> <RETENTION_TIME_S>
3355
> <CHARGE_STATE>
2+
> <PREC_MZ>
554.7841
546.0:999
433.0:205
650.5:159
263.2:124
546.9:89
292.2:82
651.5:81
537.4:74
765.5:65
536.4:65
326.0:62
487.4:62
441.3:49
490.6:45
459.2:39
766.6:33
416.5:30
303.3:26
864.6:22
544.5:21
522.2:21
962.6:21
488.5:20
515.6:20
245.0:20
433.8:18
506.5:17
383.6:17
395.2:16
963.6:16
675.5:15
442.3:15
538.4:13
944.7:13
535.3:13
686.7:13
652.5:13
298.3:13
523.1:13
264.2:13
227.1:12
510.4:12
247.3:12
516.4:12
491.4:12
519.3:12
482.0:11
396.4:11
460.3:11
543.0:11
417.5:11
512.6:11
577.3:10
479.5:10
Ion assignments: 303.3 y2 | 326.0 y5++ | 416.5 y3 | 417.5 y3 M+1 | 433.0 y7++ | 441.3 b4-H2O | 442.3 b4-H2O M+1 | 459.2 b4 | 460.3 b4 M+1 | 487.4 y4 | 488.5 y4 M+1 | 490.6 y8++ | 546.0 precursor-H2O++ | 650.5 y5 | 651.5 y5 M+1 | 765.5 y6 | 766.6 y6 M+1 | 864.6 y7
Suggested sequence: EDVDYAIRK
Probability correct: 99%
Elemental formula: C48H77N13O17
Theoretical neutral mass: 1107.5560 Da
Intensity explained: 69%
Taxon: Homo sapiens
Neutral mass: 1107.554 Da

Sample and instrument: Derived from Homo sapiens. Conditions of this sample: material: carotid atherosclerotic plaque tissue; clinical group: carotid atherosclerosis; method: SDS-PAGE in-gel tryptic digest, label-free LC-MS/MS; fraction: gel band 13. The protein sample was treated with trypsin for digestion. The experiment used CID for fragmentation. Fragments were measured at unit resolution, so match them within 0.5 m/z.